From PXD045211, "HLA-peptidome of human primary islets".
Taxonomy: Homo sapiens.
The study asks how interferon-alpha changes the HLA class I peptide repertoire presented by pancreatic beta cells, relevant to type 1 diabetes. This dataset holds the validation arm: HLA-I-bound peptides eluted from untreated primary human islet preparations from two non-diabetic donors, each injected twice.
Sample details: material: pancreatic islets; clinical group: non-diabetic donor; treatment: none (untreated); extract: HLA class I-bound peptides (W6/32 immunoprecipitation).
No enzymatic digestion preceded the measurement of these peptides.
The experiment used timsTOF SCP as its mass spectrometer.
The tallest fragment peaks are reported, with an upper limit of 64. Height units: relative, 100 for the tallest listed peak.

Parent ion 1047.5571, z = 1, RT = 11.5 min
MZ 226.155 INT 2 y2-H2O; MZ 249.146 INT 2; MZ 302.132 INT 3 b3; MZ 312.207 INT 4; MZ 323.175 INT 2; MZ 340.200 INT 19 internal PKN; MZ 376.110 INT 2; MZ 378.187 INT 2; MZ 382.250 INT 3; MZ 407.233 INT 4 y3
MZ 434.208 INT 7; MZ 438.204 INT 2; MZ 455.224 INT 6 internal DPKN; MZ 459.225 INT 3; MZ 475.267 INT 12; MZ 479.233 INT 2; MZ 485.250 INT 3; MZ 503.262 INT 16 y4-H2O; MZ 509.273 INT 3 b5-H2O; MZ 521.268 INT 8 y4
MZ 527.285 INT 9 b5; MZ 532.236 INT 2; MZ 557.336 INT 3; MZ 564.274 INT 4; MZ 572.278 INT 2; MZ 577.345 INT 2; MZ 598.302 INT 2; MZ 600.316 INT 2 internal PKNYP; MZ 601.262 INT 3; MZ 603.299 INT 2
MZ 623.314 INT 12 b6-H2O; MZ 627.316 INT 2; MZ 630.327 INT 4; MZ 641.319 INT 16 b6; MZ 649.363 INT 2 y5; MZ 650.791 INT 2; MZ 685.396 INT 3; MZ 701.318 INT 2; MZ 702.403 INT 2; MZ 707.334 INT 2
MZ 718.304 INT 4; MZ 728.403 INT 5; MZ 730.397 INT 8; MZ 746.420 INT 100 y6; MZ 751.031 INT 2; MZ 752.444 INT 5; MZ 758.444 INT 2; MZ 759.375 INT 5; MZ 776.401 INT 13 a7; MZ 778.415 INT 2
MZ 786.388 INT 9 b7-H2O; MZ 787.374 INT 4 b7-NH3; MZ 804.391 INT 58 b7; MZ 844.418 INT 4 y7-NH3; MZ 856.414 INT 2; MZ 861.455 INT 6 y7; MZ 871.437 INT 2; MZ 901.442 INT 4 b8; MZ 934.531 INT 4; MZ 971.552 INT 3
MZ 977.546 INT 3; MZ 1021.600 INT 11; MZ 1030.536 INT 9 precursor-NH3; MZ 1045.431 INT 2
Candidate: SVDPKNYPK
Conf.: 0.99
Not ruled out: none in contention
Formula: C47H74N12O15 | Theoretical neutral mass: 1046.5397 Da | Bond coverage: 7 of 8 | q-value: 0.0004 | Source protein: Interleukin-1 beta (IL1B, P01584) | Protein positions: 200-208 | Species: Homo sapiens